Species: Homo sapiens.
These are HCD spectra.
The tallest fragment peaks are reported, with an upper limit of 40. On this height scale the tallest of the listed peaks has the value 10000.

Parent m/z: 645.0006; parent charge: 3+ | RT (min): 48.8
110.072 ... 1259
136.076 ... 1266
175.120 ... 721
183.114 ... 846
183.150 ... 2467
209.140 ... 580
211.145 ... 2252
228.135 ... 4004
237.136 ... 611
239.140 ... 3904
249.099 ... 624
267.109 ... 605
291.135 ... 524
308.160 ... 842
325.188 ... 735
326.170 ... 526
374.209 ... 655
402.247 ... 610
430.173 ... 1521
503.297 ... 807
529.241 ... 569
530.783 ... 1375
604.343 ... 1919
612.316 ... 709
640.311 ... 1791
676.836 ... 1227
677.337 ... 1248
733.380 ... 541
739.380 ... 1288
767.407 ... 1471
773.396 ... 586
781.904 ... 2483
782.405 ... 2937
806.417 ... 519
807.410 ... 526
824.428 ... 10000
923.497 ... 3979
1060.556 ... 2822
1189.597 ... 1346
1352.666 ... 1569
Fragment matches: 110.07 -> H immonium | 136.08 -> Y immonium | 175.12 -> y1 | 183.15 -> internal-PI-CO | 209.14 -> internal-HV-CO | 211.15 -> internal-PI | 228.14 -> internal-IN | 237.14 -> internal-HV | 239.14 -> b2-H2O | 249.10 -> internal-EH-H2O | 267.11 -> internal-EH | 325.19 -> internal-INP | 374.21 -> internal-PIY | 402.25 -> y3 | 430.17 -> internal-YEH | 503.30 -> y4 | 529.24 -> internal-YEHV | 530.78 -> y9²⁺ | 604.34 -> y5 | 640.31 -> internal-PIYEH | 676.84 -> y11²⁺ | 677.34 -> y11²⁺ 13C | 733.38 -> y12²⁺ | 739.38 -> internal-PIYEHV | 767.41 -> y6 | 773.40 -> y13-NH3²⁺ | 781.90 -> y13²⁺ | 782.41 -> y13²⁺ 13C | 806.42 -> y7-H2O | 824.43 -> y7 | 923.50 -> y8 | 1060.56 -> y9 | 1189.60 -> y10 | 1352.67 -> y11
Candidate: [Acetyl]-TINPIYEHVGYTTLNR (prob. 99%)
Elemental formula: C87H133N23O27; Precursor mass error: +3.0 ppm; Backbone bonds with an ion: 12 of 15; Organism: Homo sapiens; Order taken from the database: T1-N3, L14-N15